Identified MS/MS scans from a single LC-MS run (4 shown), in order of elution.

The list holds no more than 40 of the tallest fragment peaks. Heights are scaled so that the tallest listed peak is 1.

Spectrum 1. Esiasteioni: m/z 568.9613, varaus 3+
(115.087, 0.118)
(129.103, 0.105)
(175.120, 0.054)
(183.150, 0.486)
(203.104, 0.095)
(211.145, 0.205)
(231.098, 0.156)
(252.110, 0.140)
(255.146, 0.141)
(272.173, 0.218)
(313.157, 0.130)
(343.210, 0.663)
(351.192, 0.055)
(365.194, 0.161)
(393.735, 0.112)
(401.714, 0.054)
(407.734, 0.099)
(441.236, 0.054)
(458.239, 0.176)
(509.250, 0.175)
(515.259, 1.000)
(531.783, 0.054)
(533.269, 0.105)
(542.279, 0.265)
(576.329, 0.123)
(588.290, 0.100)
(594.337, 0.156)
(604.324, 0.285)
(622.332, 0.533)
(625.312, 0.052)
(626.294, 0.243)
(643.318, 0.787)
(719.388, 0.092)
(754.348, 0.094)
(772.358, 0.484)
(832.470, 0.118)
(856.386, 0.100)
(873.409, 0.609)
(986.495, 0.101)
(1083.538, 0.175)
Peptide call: EKNHIPITEQGDAPR - 0.99
Theoretical neutral mass: 1703.8591 Da | Share of listed intensity explained: 93% | Order not fixed by the main ion series: E1-H4
Assignments: 515.259 (y5); 643.318 (y6); 343.210 (y3); 873.409 (y8); 622.332 (b5); 183.150 (IP-CO internal); 772.358 (y7); 604.324 (b5-H2O); 542.279 (y10^2+); 626.294 (y6-NH3); 272.173 (y2); 211.145 (IP internal); 458.239 (y4); 509.250 (b4); 1083.538 (y10); 365.194 (NHI internal); 231.098 (TE internal); 594.337 (a5); 255.146 (y2-NH3); 252.110 (NH internal); 313.157 (y6-H2O^2+); 832.470 (b7); 533.269 (y10-H2O^2+); 986.495 (y9); 856.386 (y8-NH3); 407.734 (b7-H2O^2+); 203.104 (TE-CO internal); 754.348 (y7-H2O); 719.388 (b6); 351.192 (b6-H2O^2+); 531.783 (b9^2+); 175.120 (y1); 441.236 (PITE internal); 625.312 (y6-H2O)

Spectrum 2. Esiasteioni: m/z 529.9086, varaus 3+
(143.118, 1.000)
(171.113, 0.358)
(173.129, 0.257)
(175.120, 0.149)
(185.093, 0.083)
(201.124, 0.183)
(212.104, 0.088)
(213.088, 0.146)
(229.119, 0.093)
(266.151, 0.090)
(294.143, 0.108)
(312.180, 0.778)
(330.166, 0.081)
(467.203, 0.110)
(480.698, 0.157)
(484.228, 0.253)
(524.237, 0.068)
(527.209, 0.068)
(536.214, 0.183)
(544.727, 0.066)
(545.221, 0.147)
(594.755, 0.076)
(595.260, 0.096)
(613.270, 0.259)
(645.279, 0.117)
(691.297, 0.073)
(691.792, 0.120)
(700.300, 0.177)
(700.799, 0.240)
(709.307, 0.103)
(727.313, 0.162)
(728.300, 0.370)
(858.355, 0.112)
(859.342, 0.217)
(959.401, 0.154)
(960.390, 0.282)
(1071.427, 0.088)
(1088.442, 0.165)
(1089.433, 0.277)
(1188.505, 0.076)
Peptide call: AVQTVETMN[Deamidated]EGDHR - 0.99
Theoretical neutral mass: 1586.6995 Da | Share of listed intensity explained: 81% | Order not fixed by the main ion series: A1-V2, G11-D12
Assignments: 143.118 (a2); 312.180 (y2); 728.300 (y6); 171.113 (b2); 960.390 (y8); 1089.433 (y9); 613.270 (y5); 173.129 (TV-CO internal); 484.228 (y4); 700.799 (y12-NH3^2+); 859.342 (y7); 201.124 (TV internal); 536.214 (y9-H2O^2+); 700.300 (y12-H2O^2+); 480.698 (y8^2+); 175.120 (y1); 545.221 (y9^2+); 645.279 (y11^2+); 467.203 (y4-NH3); 709.307 (y12^2+); 595.260 (y5-H2O); 229.119 (VE internal); 1071.427 (y9-H2O); 330.166 (TVE internal); 594.755 (y10^2+); 1188.505 (y10); 524.237 (prec-NH3^3+)

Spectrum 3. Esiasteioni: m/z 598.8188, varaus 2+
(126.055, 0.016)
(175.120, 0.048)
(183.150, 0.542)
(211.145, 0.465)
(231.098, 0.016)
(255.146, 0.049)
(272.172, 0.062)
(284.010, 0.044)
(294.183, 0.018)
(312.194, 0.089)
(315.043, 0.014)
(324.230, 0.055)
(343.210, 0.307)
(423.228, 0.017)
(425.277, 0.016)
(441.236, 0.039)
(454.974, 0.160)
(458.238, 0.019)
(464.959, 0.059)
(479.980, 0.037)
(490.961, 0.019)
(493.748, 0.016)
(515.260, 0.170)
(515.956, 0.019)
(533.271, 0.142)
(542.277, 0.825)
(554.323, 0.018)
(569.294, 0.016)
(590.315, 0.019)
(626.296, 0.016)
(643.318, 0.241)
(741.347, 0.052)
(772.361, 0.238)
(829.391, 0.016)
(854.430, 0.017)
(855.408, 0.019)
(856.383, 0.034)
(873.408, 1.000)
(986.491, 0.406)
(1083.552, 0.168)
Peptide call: IPITEQGDAPR - 0.99
Theoretical neutral mass: 1195.6197 Da | Share of listed intensity explained: 91% | Order not fixed by the main ion series: none
Assignments: 873.408 (y8); 542.277 (y10^2+); 183.150 (a2); 211.145 (b2); 986.491 (y9); 343.210 (y3); 643.318 (y6); 772.361 (y7); 515.260 (y5); 1083.552 (y10); 533.271 (y10-H2O^2+); 312.194 (PIT internal); 272.172 (y2); 324.230 (b3); 255.146 (y2-NH3); 175.120 (y1); 441.236 (PITE internal); 856.383 (y8-NH3); 458.238 (y4); 294.183 (PIT-H2O internal); 554.323 (b5); 854.430 (b8); 493.748 (y9^2+); 569.294 (PITEQ internal); 425.277 (b4); 626.296 (y6-NH3); 231.098 (TE internal)

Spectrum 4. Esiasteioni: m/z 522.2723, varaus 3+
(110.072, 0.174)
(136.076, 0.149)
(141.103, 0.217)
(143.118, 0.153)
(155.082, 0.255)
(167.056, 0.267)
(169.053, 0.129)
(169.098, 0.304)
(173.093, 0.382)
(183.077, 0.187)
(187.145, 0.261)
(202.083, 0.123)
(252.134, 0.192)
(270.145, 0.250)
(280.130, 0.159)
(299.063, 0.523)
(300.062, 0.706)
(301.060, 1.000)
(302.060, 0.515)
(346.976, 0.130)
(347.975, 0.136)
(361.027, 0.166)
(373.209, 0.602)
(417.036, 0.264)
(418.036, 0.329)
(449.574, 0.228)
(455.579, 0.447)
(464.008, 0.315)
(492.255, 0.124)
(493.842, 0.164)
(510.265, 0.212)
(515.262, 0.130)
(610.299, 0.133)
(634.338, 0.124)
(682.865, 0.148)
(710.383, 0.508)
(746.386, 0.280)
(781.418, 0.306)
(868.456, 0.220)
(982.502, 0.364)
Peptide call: EAPATINSASLHPEK - 0.99
Theoretical neutral mass: 1563.7893 Da | Share of listed intensity explained: 37% | Order not fixed by the main ion series: E1-A2, A4-I6, S10-L11, P13-K15
Assignments: 373.209 (y3); 710.383 (y6); 455.579 (y13^3+); 173.093 (a2); 982.502 (y9); 781.418 (y7); 270.145 (a3); 868.456 (y8); 510.265 (y4); 183.077 (b2-H2O); 110.072 (imm H); 280.130 (b3-H2O); 682.865 (y13^2+); 634.338 (y12^2+); 492.255 (y4-H2O)

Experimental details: organism=Homo sapiens. MS/MS fragmentation: HCD.